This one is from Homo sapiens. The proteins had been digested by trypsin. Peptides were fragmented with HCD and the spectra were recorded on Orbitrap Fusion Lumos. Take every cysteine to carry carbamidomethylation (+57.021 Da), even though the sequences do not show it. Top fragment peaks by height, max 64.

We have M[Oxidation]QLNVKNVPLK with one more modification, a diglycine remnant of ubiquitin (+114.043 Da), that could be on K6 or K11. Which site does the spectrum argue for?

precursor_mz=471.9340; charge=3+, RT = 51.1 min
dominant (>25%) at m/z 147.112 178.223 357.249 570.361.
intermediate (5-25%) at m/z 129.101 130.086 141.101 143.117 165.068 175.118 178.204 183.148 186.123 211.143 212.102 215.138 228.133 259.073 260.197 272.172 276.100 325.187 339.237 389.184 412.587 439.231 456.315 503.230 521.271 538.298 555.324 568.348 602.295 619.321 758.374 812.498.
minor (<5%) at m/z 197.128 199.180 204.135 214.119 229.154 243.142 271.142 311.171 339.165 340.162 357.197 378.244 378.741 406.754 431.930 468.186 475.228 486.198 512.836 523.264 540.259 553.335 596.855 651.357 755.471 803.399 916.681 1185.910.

The modification sits at K6, so the peptide is M[Oxidation]QLNVK[GG]NVPLK. y1 at 147.112, y2 at 260.197 and y3 at 357.249 can be explained by K6 but not by K11.

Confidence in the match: 99%
Annotated peaks: 129.101 [y1-H2O], 130.086 [y1-NH3], 147.112 [y1], 183.148 [internal PL-CO], 186.123 [internal NV-CO], 197.128 [internal VP], 211.143 [internal PL], 212.102 [b2-CH4SO], 214.119 [internal NV], 228.133 [internal LN], 259.073 [b2-NH3], 260.197 [y2], 276.100 [b2], 311.171 [internal NVP], 325.187 [b3-CH4SO], 339.237 [y3-H2O], 357.249 [y3], 389.184 [b3], 406.754 [y6^2+], 439.231 [b4-CH4SO], 456.315 [y4], 486.198 [b4-NH3], 503.230 [b4], 538.298 [b5-CH4SO], 553.335 [y5-NH3], 555.324 [internal VK[GG]NV], 570.361 [y5], 602.295 [b5], 812.498 [y6]